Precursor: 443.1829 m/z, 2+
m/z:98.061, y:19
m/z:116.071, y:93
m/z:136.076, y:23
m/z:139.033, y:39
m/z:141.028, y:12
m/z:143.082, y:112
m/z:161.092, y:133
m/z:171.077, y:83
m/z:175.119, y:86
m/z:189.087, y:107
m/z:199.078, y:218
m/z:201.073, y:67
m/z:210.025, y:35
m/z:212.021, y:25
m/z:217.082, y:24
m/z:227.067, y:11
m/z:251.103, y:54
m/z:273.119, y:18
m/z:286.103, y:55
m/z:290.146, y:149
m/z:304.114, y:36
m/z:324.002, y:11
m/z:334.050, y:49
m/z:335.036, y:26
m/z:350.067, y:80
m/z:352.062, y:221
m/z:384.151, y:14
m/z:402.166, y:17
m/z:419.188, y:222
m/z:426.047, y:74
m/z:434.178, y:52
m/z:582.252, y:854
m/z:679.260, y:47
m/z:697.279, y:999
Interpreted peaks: 175.12 y1 | 290.15 y2 | 419.19 y3 | 582.25 y4 | 697.28 y5 | 189.09 b2 | 304.11 b3 | 273.12 y2-NH3 | 402.17 y3-NH3 | 171.08 b2-H2O | 286.10 b3-H2O | 161.09 a2 | 434.18 parent-H2O++ | 217.08 int. TD | 136.08 Y immonium
Best candidate: STDYEDR (0.99)
Formula: C35H52N10O17; Monoisotopic mass: 884.3512 Da; Error: +0.1 ppm; Explained intensity: 70%; Cleavages seen: 5 of 6; Taxon: Clavibacter nebraskensis; Order not shown by the fragments: S1-T2

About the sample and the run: The sample originates from Clavibacter nebraskensis NCPPB 2581. Sample conditions: material: bacterial secretome; strain: DOAB232 (weakly aggressive); medium: tomato xylem sap (non-host). Proteins were proteolysed with trypsin. The mass spectrometer used for acquisition was Q Exactive.